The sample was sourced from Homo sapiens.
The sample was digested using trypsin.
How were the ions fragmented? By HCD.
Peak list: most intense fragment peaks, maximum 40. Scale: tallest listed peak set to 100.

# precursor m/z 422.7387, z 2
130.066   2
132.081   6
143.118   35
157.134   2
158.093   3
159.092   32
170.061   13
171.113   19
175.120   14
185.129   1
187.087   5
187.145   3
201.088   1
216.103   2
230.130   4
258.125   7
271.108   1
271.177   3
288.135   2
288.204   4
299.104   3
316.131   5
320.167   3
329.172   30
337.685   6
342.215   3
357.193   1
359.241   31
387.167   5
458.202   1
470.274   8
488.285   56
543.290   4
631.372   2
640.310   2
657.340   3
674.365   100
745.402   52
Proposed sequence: VAWEALR
Estimated probability: 0.99
Monoisotopic mass: 843.4603 Da
Precursor mass error: +3.0 ppm
Share of listed intensity explained: 90%
Cleavages seen: 6 of 6
Protein: Antizyme inhibitor 2 (AZIN2, Q96A70)
Location: 413-419
Organism: Homo sapiens
Order taken from the database: none
Annotation:
674.365,y5
488.285,y4
745.402,y6
143.118,a2
159.092,immonium W
359.241,y3
329.172,y5-NH3^2+
171.113,b2
175.120,y1
470.274,y4-H2O
258.125,int(AW)
337.685,y5^2+
387.167,int(AWE)
316.131,int(WE)
288.204,y2
230.130,int(AW-CO)
657.340,y5-NH3
342.215,y3-NH3
271.177,y2-NH3
158.093,y1-NH3
288.135,int(WE-CO)
157.134,int(AL-CO)
357.193,b3
185.129,int(AL)
458.202,int(AWEA)
201.088,int(EA)